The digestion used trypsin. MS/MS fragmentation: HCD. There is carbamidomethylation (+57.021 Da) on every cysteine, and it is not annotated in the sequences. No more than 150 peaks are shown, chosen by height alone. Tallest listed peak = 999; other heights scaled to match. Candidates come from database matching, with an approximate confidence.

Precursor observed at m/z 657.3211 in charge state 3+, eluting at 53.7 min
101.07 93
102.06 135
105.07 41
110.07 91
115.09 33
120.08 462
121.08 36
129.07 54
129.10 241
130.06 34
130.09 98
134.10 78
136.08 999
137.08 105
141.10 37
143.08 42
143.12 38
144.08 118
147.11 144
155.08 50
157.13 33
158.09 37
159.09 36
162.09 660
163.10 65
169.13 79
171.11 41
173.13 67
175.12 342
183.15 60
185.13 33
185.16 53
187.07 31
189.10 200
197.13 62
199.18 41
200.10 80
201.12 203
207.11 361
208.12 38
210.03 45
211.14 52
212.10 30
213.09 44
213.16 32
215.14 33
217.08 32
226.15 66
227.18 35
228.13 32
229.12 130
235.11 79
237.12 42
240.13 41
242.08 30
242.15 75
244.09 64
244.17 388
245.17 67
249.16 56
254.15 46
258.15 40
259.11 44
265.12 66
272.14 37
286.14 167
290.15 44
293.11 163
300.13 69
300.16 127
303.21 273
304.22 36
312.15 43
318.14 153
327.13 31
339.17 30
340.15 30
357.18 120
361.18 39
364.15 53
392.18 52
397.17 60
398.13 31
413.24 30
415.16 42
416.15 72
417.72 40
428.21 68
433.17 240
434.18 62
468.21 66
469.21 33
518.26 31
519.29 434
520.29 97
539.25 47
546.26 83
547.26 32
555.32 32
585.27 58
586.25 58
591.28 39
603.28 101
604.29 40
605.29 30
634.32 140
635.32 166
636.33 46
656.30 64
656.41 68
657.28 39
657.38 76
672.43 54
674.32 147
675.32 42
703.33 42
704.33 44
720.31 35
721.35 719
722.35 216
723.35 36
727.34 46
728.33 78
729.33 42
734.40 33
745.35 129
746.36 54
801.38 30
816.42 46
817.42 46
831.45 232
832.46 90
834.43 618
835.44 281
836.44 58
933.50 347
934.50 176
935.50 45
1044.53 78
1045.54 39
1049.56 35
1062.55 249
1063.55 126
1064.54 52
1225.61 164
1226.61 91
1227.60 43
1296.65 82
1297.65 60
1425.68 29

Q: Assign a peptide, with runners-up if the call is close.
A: [+42.0106]-FQDLGAAYEVLSDSEKR
Match probability: 99%

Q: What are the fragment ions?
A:
  175.12 y1 +R
  303.21 y2 +K
  519.29 y4 +SE
  634.32 y5 +D
  721.35 y6 +S
  361.18 y6 2+
  834.43 y7 +L
  417.72 y7 2+
  933.50 y8 +V
  1062.55 y9 +E
  1225.61 y10 +Y
  1296.65 y11 +A
  318.14 b2 +[+42.0106]-FQ
  433.17 b3 +D
  546.26 b4 +L
  603.28 b5 +G
  674.32 b6 +A
  745.35 b7 +A
  158.09 y1-NH3
  703.33 y6-H2O
  704.33 y6-NH3
  816.42 y7-H2O
  1044.53 y9-H2O
  300.13 b2-H2O
  415.16 b3-H2O
  416.15 b3-NH3
  585.27 b5-H2O
  586.25 b5-NH3
  727.34 b7-H2O
  728.33 b7-NH3
  162.09 a1
  290.15 a2
  518.26 a4
  115.09 internal AA-CO
  129.07 internal GA
  143.08 internal AA
  143.12 internal LG-CO
  171.11 internal LG
  173.13 internal LS-CO
  185.16 internal VL-CO
  200.10 internal GAA
  201.12 internal LS
  207.11 internal AY-CO
  213.16 internal VL
  217.08 internal SE
  229.12 internal DL
  235.11 internal AY
  240.13 internal EK-H2O
  242.15 internal LGA
  244.09 internal QD
  258.15 internal EK
  265.12 internal YE-CO
  286.14 internal DLG
  293.11 internal YE
  357.18 internal QDL
  364.15 internal AYE
  392.18 internal YEV
  101.07 immonium Q
  102.06 immonium E
  120.08 immonium F
  136.08 immonium Y
  121.08 immonium F isotope
  137.08 immonium Y isotope
  163.10 a1 isotope
  208.12 internal AY-CO isotope
  304.22 y2 isotope
  434.18 b3 isotope
  520.29 y4 isotope
  547.26 b4 isotope
  604.29 b5 isotope
  605.29 b5 2nd isotope
  675.32 b6 isotope
  722.35 y6 isotope
  723.35 y6 2nd isotope
  729.33 b7-NH3 isotope
  817.42 y7-H2O isotope
  835.44 y7 isotope
  836.44 y7 2nd isotope
  934.50 y8 isotope
  935.50 y8 2nd isotope
  1045.54 y9-H2O isotope
  1063.55 y9 isotope
  1064.54 y9 2nd isotope
  1226.61 y10 isotope
  1297.65 y11 isotope

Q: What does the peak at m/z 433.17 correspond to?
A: That peak, m/z 433.17, is b3: the first 3 residues (FQD), charge 1+.

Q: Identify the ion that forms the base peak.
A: That's immonium Y at m/z 136.08, in other words the immonium ion of tyrosine.

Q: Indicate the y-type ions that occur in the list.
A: y1, y2, y4, y5, y6, y7, y8, y9, y10 and y11.